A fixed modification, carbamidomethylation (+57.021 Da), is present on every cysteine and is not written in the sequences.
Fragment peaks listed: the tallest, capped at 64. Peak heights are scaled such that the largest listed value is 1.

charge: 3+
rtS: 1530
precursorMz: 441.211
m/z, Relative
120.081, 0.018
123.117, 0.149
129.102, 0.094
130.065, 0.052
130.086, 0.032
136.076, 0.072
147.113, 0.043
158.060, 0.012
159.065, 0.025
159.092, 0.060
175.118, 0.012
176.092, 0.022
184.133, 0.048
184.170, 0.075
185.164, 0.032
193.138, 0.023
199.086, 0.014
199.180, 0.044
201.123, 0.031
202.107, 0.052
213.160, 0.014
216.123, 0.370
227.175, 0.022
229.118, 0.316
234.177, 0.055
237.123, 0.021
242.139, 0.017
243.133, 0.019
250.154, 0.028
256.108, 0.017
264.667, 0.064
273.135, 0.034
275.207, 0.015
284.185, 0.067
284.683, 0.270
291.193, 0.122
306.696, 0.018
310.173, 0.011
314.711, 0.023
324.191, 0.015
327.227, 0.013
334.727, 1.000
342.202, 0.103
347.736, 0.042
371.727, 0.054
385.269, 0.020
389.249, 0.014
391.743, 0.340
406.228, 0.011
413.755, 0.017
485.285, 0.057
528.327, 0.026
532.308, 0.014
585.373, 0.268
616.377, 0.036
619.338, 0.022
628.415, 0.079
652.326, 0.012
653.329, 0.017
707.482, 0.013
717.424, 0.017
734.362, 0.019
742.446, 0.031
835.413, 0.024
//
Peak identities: 147.113 = y1 | 275.207 = y2 | 532.308 = y5 | 619.338 = y6 | 310.173 = y6++ | 734.362 = y7 | 835.413 = y8 | 129.102 = y1-H2O | 130.086 = y1-NH3 | 273.135 = a2 | 159.092 = Imm-W
First choice: NWWTDSGAEKK
Estimated confidence: fairly high, 90%
Modifications: none
Molecular formula: C59H84N16O19
Cleavages seen: 6 of 10
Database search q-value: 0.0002
Neutral mass: 1320.611 Da

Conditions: Enzymatic digestion was performed using trypsin. The spectra were recorded on Q Exactive HF-X.